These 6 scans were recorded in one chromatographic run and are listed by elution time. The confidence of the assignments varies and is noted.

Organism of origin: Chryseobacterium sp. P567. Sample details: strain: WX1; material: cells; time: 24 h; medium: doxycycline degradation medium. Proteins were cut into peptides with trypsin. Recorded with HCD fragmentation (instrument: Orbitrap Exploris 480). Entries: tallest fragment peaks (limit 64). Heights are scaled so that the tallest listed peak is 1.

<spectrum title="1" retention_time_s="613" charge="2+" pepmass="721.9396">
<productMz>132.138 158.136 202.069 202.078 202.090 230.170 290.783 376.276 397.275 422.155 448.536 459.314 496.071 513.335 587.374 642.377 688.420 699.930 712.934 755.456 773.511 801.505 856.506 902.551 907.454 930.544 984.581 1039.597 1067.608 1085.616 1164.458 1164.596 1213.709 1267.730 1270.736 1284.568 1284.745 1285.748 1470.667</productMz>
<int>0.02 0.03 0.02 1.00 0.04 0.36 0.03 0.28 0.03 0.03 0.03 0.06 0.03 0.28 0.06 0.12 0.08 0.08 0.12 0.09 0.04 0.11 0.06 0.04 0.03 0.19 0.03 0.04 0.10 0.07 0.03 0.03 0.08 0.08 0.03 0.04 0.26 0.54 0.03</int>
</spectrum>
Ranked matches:
1. K(+229.16)TQTIEHK(+229.16)	0.70
2. (+229.16)-KTQTIEHK(+229.16)	0.25
Peak assignments under the best match: [(230.170, "tag ion"), (376.276, "y1"), (459.314, "b2"), (513.335, "y2"), (587.374, "b3"), (642.377, "y3"), (688.420, "b4"), (712.934, "parent-18^2+"), (755.456, "y4"), (773.511, "a5"), (801.505, "b5"), (856.506, "y5"), (902.551, "a6"), (930.544, "b6"), (1067.608, "b7"), (1085.616, "y7")]

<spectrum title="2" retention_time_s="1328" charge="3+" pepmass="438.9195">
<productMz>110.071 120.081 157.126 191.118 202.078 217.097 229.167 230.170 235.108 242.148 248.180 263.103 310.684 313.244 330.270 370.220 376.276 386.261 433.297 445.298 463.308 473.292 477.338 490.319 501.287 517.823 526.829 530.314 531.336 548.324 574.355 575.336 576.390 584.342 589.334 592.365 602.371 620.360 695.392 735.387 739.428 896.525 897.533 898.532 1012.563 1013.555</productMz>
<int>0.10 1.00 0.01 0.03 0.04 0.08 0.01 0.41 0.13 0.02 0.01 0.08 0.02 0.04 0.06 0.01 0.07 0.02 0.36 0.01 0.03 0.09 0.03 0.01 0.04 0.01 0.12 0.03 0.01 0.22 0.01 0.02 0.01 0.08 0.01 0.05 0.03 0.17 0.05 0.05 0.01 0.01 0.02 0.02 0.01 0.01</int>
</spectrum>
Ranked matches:
1. FDK(+229.16)FDGK(+229.16)	0.99
Error: -1.4 ppm | Cleavages seen: 6 of 6
Peak assignments: [(120.081, "Imm-F"), (230.170, "tag ion"), (235.108, "a2"), (263.103, "b2"), (310.684, "b3^2+"), (376.276, "y1"), (433.297, "y2"), (445.298, "int. DK(+229.16)-28"), (473.292, "int. DK(+229.16)"), (517.823, "y5-18^2+"), (526.829, "y5^2+"), (530.314, "y3-18"), (548.324, "y3"), (575.336, "y6-18^2+"), (584.342, "y6^2+"), (592.365, "a3"), (620.360, "b3"), (695.392, "y4"), (735.387, "int. DK(+229.16)FD")]

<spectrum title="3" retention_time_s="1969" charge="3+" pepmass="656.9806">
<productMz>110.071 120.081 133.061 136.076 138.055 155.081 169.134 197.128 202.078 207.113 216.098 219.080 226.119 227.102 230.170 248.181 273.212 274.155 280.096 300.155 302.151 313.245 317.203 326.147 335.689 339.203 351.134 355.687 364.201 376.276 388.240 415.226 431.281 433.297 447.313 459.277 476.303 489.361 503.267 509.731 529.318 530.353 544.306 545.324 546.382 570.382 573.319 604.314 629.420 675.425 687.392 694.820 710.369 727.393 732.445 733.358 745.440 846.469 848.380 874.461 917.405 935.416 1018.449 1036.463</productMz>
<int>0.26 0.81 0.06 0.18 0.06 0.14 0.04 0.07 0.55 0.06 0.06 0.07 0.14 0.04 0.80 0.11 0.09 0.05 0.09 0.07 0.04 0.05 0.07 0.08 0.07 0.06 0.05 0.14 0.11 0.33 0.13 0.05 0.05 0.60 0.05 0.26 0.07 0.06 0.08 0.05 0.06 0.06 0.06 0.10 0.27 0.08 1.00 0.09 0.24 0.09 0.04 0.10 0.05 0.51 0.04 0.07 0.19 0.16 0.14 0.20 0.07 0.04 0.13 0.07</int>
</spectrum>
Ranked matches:
1. (+229.16)-SGETEDSTIADLAVAM(+15.99)N	0.90
Error: +0.2 ppm | Cleavages seen: 10 of 16
Peak assignments: [(133.061, "y1"), (216.098, "y2-64"), (230.170, "tag ion"), (280.096, "y2"), (317.203, "b1"), (351.134, "y3"), (503.267, "b3"), (604.314, "b4"), (733.358, "b5"), (848.380, "b6"), (917.405, "b7-18"), (935.416, "b7"), (1018.449, "b8-18"), (1036.463, "b8")]

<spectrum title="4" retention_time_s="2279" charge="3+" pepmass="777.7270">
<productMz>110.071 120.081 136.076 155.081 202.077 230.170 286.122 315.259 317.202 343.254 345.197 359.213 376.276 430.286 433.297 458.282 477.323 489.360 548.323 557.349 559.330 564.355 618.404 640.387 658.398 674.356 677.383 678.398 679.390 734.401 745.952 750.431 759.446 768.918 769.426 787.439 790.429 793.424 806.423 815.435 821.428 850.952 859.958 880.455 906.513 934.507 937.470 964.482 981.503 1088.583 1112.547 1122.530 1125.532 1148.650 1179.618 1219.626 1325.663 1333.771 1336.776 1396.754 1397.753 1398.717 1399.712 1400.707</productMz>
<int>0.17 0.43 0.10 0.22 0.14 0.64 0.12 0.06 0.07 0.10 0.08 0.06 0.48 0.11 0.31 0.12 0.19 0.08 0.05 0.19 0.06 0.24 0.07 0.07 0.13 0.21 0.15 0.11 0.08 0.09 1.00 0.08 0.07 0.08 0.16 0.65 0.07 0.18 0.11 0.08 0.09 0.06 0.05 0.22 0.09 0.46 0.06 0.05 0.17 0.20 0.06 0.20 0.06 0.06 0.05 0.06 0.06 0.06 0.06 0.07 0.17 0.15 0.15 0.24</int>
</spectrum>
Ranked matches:
1. (+229.16)-DIVTEFPGMMTSN(+0.98)NSTK(+229.16)	0.70
2. (+229.16)-DIVTEFPGMMTSNN(+0.98)STK(+229.16)	0.30
Peak assignments under the best match: [(120.081, "Imm-F"), (155.081, "int. PG"), (230.170, "tag ion"), (286.122, "int. PGM"), (317.202, "a1"), (345.197, "b1"), (376.276, "y1"), (430.286, "a2"), (458.282, "b2"), (477.323, "y2"), (557.349, "b3"), (564.355, "y3"), (640.387, "b4-18"), (658.398, "b4"), (678.398, "y4"), (759.446, "a5"), (769.426, "b5-18"), (787.439, "b5"), (793.424, "y5"), (880.455, "y6"), (906.513, "a6"), (934.507, "b6"), (964.482, "y7-17"), (981.503, "y7"), (1088.583, "b8"), (1112.547, "y8"), (1219.626, "b9")]

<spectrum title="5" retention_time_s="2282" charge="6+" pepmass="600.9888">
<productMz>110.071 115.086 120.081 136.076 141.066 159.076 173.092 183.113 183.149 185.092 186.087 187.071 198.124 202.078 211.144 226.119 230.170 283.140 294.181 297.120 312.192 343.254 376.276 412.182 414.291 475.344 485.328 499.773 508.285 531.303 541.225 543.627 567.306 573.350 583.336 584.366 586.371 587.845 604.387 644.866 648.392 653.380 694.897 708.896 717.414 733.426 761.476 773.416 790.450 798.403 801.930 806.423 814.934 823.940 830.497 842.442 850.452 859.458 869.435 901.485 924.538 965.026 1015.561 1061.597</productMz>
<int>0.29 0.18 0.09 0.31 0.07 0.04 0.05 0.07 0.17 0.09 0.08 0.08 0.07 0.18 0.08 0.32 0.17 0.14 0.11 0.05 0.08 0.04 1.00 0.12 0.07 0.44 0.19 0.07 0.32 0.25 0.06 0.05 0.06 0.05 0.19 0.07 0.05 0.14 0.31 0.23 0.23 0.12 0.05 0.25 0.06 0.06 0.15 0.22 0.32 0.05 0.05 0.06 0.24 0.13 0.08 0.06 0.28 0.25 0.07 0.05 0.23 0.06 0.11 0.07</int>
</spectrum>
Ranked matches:
1. (+229.16)-IAAYIYHINQETAPITTAQGGAAPQGEEVK(+229.16) via the M+1 peak	0.85
Cleavages seen: 19 of 29
Peak assignments: [(110.071, "Imm-H"), (136.076, "Imm-Y"), (159.076, "int. GE-28"), (173.092, "int. TA"), (183.149, "int. PI-28"), (186.087, "int. QG"), (187.071, "int. GE"), (198.124, "int. PQ-28"), (211.144, "int. PI"), (226.119, "int. PQ"), (230.170, "tag ion"), (283.140, "int. PQG"), (294.181, "y3-17^2+"), (312.192, "int. PIT"), (343.254, "b1"), (376.276, "y1"), (412.182, "int. PQGE"), (414.291, "b2"), (475.344, "y2"), (485.328, "b3"), (499.773, "y7-17^2+"), (508.285, "y7^2+"), (531.303, "b7^2+"), (541.225, "int. PQGEE"), (586.371, "y3-18"), (587.845, "b8^2+"), (604.387, "y3"), (644.866, "b9^2+"), (648.392, "b4"), (708.896, "b10^2+"), (733.426, "y4"), (761.476, "b5"), (773.416, "b11^2+"), (790.450, "y5"), (814.934, "b12-18^2+"), (823.940, "b12^2+"), (850.452, "b13-18^2+"), (859.458, "b13^2+"), (901.485, "y6-17"), (924.538, "b6"), (1015.561, "y7"), (1061.597, "b7")]

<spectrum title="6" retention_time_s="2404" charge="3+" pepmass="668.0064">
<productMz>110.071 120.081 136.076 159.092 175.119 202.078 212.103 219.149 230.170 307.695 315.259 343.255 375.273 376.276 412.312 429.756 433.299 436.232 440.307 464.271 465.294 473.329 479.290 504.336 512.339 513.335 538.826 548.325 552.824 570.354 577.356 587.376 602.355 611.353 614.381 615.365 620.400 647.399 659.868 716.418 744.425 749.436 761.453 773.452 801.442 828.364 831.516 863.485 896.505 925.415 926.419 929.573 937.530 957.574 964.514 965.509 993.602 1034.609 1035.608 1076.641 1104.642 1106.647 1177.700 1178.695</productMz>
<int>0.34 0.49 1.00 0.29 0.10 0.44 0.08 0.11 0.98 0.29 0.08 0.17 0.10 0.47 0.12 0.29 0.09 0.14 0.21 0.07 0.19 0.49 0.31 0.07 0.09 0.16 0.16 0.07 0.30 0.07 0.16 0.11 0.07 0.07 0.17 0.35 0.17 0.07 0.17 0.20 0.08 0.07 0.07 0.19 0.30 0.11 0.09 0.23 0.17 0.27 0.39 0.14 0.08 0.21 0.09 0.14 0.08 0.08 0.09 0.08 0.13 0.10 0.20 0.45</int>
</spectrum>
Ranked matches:
1. (+229.16)-ISAGGWYLPNYN(+0.98)NFR	0.55
2. (+229.16)-ISAGGWYLPN(+0.98)YNNFR	0.20
Peak assignments under the best match: [(120.081, "Imm-F"), (136.076, "Imm-Y"), (159.092, "Imm-W"), (175.119, "y1"), (230.170, "tag ion"), (315.259, "a1"), (343.255, "b1"), (436.232, "y3"), (473.329, "a3"), (615.365, "b5"), (773.452, "a6"), (801.442, "b6"), (828.364, "y6"), (925.415, "y7"), (964.514, "b7")]